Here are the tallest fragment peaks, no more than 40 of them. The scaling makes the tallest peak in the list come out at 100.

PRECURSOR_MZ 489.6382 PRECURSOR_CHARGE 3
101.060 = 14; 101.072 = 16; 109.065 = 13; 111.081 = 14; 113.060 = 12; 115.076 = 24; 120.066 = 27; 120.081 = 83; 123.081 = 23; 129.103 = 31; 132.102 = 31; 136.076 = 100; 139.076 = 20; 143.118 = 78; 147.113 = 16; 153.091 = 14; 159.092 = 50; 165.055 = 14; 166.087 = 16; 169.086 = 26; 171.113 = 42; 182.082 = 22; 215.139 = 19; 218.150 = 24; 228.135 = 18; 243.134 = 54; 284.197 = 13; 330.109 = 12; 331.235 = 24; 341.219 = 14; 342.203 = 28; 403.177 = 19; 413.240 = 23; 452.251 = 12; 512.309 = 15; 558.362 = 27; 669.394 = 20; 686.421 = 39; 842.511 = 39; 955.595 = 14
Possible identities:
* AVLEVLGVQNILAK: 99%
PTMs: none
Monoisotopic mass: 1465.8868 Da
Matched intensity: 42%
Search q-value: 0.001
Protein: Small ribosomal subunit protein uS5 (rpsE, Q5ZYM6)
Taxon: Legionella pneumophila
Neutral mass: 1465.893 Da
Labelled peaks: 147.113 is y1+, 218.150 is y2+, 331.235 is y3+, 558.362 is y5+, 686.421 is y6+, 842.511 is y8+, 955.595 is y9+, 171.113 is b2+, 284.197 is b3+, 413.240 is b4+, 512.309 is b5+, 129.103 is y1-H2O+, 669.394 is y6-NH3+, 143.118 is a2+, 341.219 is int NIL, 342.203 is int VLE, 101.072 is immonium Q

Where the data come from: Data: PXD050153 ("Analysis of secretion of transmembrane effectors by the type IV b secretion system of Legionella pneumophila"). Sample from Legionella pneumophila. Sucrose gradient membrane fractionation into 12 fractions, optional 8 M urea extraction, SDS-PAGE, in-gel trypsin/chymotrypsin digestion; Easy-nLC 1200 reversed phase 57 or 87 min gradient, Q Exactive HF data-dependent HCD. Protease for the digest: trypsin. Fragmented using HCD.